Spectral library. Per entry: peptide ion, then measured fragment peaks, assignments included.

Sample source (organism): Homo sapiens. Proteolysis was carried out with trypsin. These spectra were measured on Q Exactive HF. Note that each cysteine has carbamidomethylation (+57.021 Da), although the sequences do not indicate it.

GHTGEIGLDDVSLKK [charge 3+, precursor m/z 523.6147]
1) [110.0715:851] H immonium
2) [120.0810:1686]
3) [129.1025:2619] y1-H2O
4) [130.0866:928] y1-NH3
5) [131.1182:6503]
6) [147.1132:2007] y1
7) [155.0818:699]
8) [175.1195:826]
9) [195.0912:662] b2
10) [197.1291:815]
11) [208.0972:1011]
12) [213.0875:914]
13) [225.1237:2174]
14) [242.1507:3466]
15) [343.1622:674]
16) [374.2409:848]
17) [457.2471:898]
18) [457.7469:2201]
19) [475.3261:708] y4
20) [482.2003:962] b5
21) [489.2678:940]
22) [490.2708:1315]
23) [544.2444:737]
24) [601.3247:1543]
25) [602.3445:965]
26) [603.3561:1315]
27) [605.2715:648]
28) [652.3057:1092] b7
29) [688.4384:726]
30) [689.4310:654] y6
31) [704.3478:1144]
32) [732.3997:1178]
33) [733.4032:1534]
34) [802.4333:1117]
35) [803.4358:4514]
36) [804.4393:9999] y7
37) [817.4334:962]
38) [914.4714:1023]
39) [915.4708:3066]
40) [932.4941:791]
Conf.: almost certain, 99%

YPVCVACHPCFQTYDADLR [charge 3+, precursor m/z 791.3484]
1) [110.0717:3765] H immonium
2) [120.0810:2117] F immonium
3) [129.1026:4245]
4) [136.0760:8726] Y immonium
5) [147.1133:1682]
6) [169.1340:7151] int. PV-CO
7) [175.1197:4780] y1
8) [197.1293:3803] int. PV
9) [233.1292:2799] a2
10) [242.1505:1796]
11) [244.0939:1601]
12) [260.1077:1166] int. VC
13) [261.1243:3542] b2
14) [288.2037:9999] y2
15) [357.1615:1989] int. PVC
16) [369.1344:1416] int. ACH
17) [474.2700:2021] y4
18) [628.3492:1168]
19) [693.3072:1731] y11(2+)
20) [752.3638:1692] y6
21) [763.4163:1966]
22) [782.3915:1231]
23) [853.4064:2155] y7
24) [877.3760:1388] y14(2+)
25) [882.4051:1585]
26) [883.4172:1989]
27) [927.4196:1436]
28) [959.4296:1409]
29) [981.4664:1874] y8
30) [982.4771:2094] y8 M+1
31) [1006.9280:4464] y16(2+)
32) [1056.4624:2644] y17(2+)
33) [1069.5160:2090]
34) [1096.5471:1649]
35) [1097.5554:2928]
36) [1128.5365:2240] y9
37) [1140.5547:2061]
38) [1141.5858:1296]
39) [1298.6145:1239]
40) [1385.6313:9406] y11
Conf.: almost certain, 99%